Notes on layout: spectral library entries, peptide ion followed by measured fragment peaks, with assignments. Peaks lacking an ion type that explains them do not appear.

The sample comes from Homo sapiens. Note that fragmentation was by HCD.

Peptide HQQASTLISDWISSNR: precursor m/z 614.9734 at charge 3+
110.071 3 H immonium
159.092 44 W immonium
173.128 6 int(IS-CO)
175.119 8 y1
183.113 5 int(IS-H2O)
201.124 10 int(IS)
266.124 3 b2
272.135 2 y2-NH3
274.118 3 int(DW-CO)
289.163 5 y2
302.115 3 int(DW)
371.135 3 int(SDW-H2O)
374.691 6 b7-H2O^2
376.195 21 y3
383.698 4 b7^2
389.146 5 int(SDW)
440.239 4 b8^2
445.214 4 y4-H2O
446.198 5 y4-NH3
463.227 100 y4
465.226 8 b4
502.231 2 int(ISDW)
534.244 2 b5-H2O
552.253 3 b5
559.286 3 y5-NH3
576.311 57 y5
634.306 3 b11^2
635.291 18 b6-H2O
653.301 14 b6
748.374 10 b7-H2O
762.390 25 y6
766.385 40 b7
877.416 12 y7
879.470 16 b8
946.442 2 y8-H2O
964.449 22 y8
1077.527 4 y9
1081.529 22 b10
1267.601 3 b11
Certainty: 0.99